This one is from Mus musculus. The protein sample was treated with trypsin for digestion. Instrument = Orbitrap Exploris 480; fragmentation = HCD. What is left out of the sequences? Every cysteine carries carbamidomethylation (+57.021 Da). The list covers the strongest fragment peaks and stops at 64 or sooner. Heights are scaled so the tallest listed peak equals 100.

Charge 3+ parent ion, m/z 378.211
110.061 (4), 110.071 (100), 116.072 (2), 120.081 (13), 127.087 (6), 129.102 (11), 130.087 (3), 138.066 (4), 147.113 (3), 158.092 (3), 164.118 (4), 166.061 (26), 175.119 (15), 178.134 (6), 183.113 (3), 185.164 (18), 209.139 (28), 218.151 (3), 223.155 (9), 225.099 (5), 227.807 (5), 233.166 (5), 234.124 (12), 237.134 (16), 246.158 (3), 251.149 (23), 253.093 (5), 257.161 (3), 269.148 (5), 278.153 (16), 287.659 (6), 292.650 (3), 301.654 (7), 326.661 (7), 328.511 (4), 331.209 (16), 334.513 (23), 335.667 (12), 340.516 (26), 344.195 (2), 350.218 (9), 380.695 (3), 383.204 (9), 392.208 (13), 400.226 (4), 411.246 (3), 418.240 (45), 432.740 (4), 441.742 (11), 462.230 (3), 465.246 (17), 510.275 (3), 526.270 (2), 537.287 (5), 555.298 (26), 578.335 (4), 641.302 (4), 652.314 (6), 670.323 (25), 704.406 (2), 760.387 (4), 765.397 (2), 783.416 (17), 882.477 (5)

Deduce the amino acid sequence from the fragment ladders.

The neutral mass of the precursor (m/z 378.211, 3+) is 1131.611 Da.

y series, reading in from the C-terminus, initial value water plus a proton (19.018):
y1 175.119: +156.101 = R
y 331.209: +156.090 = perhaps R, or G + V (order unknown)
y 418.240: +87.031 = S
y 555.298: +137.058 = H
y 670.323: +115.025 = D
y 783.416: +113.093 = L/I
y 882.477: +99.061 = V
Whole peptide (MH+) minus the last y ion: 250.14 = perhaps H + L/I (order unknown)

b series read N-terminus first; origin at a proton (1.007):
b2 251.149: +250.142 = perhaps H + L/I (order unknown)
b3 350.218: +99.069 = V
b5 578.335: +228.117 = perhaps D + L/I, or E + V (order unknown)

Combined: <250.142>VLDHS<156.090>R. These steps give only the mass of each gap. Any L could be I.

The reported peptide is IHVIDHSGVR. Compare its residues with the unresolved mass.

250.142: IH, 250.143 by calculation
156.090: GV, 156.090 by calculation
Calculated mass 1131.615 Da; observed 1131.611 Da.

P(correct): 99%
Fragment annotation:
110.071	immonium H
158.092	y1-NH3
175.119	y1
209.139	HV-CO internal
223.155	a2
225.099	HS internal
237.134	HV internal
251.149	b2
253.093	DH internal
257.161	y2-NH3
269.148	y5-H2O 2+
278.153	y5 2+
326.661	y6-H2O 2+
331.209	y3
335.667	y6 2+
340.516	y9 3+
350.218	b3
383.204	y7-H2O 2+
392.208	y7 2+
400.226	y4-H2O
418.240	y4
432.740	y8-H2O 2+
441.742	y8 2+
465.246	HVID internal
510.275	y9 2+
537.287	y5-H2O
555.298	y5
578.335	b5
652.314	y6-H2O
670.323	y6
765.397	y7-H2O
783.416	y7
882.477	y8